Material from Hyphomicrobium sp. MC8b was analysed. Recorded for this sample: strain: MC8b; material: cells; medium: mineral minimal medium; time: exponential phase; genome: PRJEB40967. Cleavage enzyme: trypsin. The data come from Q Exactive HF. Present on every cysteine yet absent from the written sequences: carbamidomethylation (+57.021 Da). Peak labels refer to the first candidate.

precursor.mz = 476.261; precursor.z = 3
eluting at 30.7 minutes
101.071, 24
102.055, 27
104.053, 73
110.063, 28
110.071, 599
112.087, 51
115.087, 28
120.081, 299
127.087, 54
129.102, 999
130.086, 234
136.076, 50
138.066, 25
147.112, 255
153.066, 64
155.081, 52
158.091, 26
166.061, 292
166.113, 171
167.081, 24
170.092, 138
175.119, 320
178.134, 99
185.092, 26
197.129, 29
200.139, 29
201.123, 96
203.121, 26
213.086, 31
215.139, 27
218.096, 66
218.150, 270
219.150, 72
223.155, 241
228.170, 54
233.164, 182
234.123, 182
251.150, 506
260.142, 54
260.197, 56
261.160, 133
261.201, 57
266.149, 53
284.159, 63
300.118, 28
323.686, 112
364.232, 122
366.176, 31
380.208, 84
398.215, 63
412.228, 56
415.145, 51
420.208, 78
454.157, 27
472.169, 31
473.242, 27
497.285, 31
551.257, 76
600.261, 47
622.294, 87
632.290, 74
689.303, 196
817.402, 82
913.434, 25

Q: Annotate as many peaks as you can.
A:
110.071: immonium H
120.081: immonium F
127.087: internal-GP-CO
129.102: y1-H2O
130.086: y1-NH3
147.112: y1
155.081: internal-GP
185.092: internal-PD-CO
200.139: y2-H2O
201.123: y2-NH3
213.086: internal-PD
218.150: y2
223.155: a2
228.170: internal-VK
233.164: internal-LF-CO
251.150: b2
261.160: internal-LF
300.118: internal-PDS
364.232: b3
398.215: internal-HLF
415.145: internal-PDSD
420.208: y4
497.285: internal-HLFV
632.290: y6
689.303: y7
817.402: y8

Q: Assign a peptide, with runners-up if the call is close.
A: IHLFVKGPDSDAK (high, 99%)

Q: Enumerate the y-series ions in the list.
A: y1, y2, y4, y6, y7 and y8.